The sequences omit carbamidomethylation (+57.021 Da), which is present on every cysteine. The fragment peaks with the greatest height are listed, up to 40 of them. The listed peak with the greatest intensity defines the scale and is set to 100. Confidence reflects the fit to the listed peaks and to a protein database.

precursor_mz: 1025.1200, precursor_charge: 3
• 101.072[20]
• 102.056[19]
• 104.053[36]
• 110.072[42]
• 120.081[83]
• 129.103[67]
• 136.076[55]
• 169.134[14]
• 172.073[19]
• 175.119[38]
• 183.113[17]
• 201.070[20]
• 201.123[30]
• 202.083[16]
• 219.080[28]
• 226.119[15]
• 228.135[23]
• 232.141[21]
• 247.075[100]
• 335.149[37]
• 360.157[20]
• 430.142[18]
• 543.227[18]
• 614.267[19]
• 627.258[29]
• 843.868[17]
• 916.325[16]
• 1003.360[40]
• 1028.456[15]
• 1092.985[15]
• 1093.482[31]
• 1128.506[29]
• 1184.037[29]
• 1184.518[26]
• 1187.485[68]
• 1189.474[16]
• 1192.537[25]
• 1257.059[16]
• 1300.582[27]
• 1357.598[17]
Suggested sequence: MDLNSEQAEQLERINDALSCEYECR
Confidence: almost certain, 99%
Modifications: only the fixed ones
Chemical formula: C123H197N37O49S3
Error: +5.2 ppm
Explained intensity: 68%
Bond coverage: 14 of 24
Taxon: Homo sapiens
Measured neutral mass: 3072.338 Da
Order not fixed by the main ion series: M1-D2, Q10-D16, A17-L18, C20-E21, Y22-E23
Fragment ions:
• 101.072[20] "immonium Q"
• 102.056[19] "immonium E"
• 104.053[36] "immonium M"
• 110.072[42] "?"
• 120.081[83] "?"
• 129.103[67] "?"
• 136.076[55] "immonium Y"
• 169.134[14] "?"
• 172.073[19] "?"
• 175.119[38] "y1"
• 183.113[17] "internal LS-18"
• 201.070[20] "?"
• 201.123[30] "internal LS"
• 202.083[16] "internal NS"
• 219.080[28] "a2"
• 226.119[15] "?"
• 228.135[23] "internal LN"
• 232.141[21] "?"
• 247.075[100] "b2"
• 335.149[37] "y2"
• 360.157[20] "b3"
• 430.142[18] "?"
• 543.227[18] "b5-18"
• 614.267[19] "?"
• 627.258[29] "y4"
• 843.868[17] "?"
• 916.325[16] "y6"
• 1003.360[40] "y7"
• 1028.456[15] "y16^2"
• 1092.985[15] "y17^2"
• 1093.482[31] "y17^2 13C"
• 1128.506[29] "y18^2"
• 1184.037[29] "y19-17^2"
• 1184.518[26] "?"
• 1187.485[68] "y9"
• 1189.474[16] "?"
• 1192.537[25] "y19^2"
• 1257.059[16] "y20^2"
• 1300.582[27] "y21^2"
• 1357.598[17] "y22^2"

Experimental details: Derived from Homo sapiens. Recorded for this sample: material: peripheral blood mononuclear cells; treatment: inflammatory stimulation; extract: nuclear proteins; method: Q Exactive LC-MS/MS. Proteins were cut into peptides with trypsin. Precursor fragmentation: HCD.